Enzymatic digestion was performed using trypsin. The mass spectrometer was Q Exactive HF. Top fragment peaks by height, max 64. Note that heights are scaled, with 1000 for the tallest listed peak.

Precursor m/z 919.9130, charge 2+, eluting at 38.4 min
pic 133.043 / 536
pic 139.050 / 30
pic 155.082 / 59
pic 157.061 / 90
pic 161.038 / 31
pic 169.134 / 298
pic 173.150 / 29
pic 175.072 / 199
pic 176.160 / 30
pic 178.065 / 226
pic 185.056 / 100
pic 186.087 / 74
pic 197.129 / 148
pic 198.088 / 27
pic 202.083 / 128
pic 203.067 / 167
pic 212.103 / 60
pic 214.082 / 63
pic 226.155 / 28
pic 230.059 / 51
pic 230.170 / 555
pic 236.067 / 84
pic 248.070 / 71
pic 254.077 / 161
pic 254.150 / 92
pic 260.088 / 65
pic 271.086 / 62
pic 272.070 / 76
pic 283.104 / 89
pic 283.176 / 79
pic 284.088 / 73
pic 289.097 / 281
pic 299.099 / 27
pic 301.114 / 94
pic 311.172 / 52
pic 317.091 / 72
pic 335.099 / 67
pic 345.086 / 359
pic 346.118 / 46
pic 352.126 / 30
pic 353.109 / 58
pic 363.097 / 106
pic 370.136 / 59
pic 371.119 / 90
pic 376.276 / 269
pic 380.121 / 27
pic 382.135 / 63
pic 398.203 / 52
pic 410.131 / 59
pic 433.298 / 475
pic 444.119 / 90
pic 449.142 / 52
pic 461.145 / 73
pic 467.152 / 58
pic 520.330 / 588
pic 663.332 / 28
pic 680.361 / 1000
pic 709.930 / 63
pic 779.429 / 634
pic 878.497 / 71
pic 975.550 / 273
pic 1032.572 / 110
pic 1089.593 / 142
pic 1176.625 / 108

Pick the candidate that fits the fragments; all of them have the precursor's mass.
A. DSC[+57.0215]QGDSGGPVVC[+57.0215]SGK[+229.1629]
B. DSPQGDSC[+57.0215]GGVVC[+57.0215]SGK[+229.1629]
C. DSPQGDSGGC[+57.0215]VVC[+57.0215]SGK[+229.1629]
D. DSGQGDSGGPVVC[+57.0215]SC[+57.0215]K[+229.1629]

A, that is, DSC[+57.0215]QGDSGGPVVC[+57.0215]SGK[+229.1629]. A count of matched b and y ions gives 12 for A, 7 for B, 7 for C and 3 for D.

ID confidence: firm
Ions assigned:
- 376.276: y(1)
- 433.298: y(2)
- 520.330: y(3)
- 680.361: y(4)
- 779.429: y(5)
- 878.497: y(6)
- 975.550: y(7)
- 1032.572: y(8)
- 1089.593: y(9)
- 1176.625: y(10)
- 203.067: b(2)
- 363.097: b(3)
- 663.332: y(4)-NH3
- 185.056: b(2)-H2O
- 345.086: b(3)-H2O
- 175.072: a(2)
- 335.099: a(3)
- 155.082: internal-GP
- 169.134: internal-PV-CO
- 186.087: internal-QG
- 197.129: internal-PV
- 202.083: internal-SGG
- 212.103: internal-GGP
- 230.059: internal-SC[+57.0215]-H2O
- 248.070: internal-SC[+57.0215]
- 254.150: internal-GPV
- 260.088: internal-GDS
- 289.097: internal-C[+57.0215]Q
- 301.114: internal-QGD
- 311.172: internal-GGPV
- 346.118: internal-C[+57.0215]QG
- 461.145: internal-C[+57.0215]QGD
- 133.043: C(cam) immonium
- 230.170: intact tag